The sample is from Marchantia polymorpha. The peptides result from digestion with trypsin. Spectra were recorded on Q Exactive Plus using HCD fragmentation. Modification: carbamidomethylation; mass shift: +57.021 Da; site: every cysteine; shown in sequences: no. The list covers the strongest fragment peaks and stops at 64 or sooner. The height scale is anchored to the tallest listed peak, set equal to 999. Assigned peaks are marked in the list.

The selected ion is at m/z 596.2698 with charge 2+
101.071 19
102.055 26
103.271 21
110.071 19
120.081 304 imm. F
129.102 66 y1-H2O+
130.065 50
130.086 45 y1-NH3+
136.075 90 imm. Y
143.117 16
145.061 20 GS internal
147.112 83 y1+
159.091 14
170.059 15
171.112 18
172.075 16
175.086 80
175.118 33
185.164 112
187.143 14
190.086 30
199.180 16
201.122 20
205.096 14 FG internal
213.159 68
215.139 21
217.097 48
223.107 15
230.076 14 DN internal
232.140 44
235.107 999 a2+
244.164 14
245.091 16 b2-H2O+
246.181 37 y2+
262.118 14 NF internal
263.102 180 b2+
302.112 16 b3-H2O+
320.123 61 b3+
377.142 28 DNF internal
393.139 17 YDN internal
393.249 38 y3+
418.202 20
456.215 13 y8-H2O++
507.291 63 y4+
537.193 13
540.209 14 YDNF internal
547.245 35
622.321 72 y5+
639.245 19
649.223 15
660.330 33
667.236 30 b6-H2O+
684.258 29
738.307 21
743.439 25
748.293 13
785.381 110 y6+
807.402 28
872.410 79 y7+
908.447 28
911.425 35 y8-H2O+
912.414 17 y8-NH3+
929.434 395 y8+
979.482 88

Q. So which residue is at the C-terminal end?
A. K (lysine).

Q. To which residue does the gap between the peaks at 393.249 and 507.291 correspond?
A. Subtraction gives 114.042, which matches the residue mass of asparagine (N) (114.043).

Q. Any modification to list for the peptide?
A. None to report.

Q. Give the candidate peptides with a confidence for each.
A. DFGSYDNFVK (99%)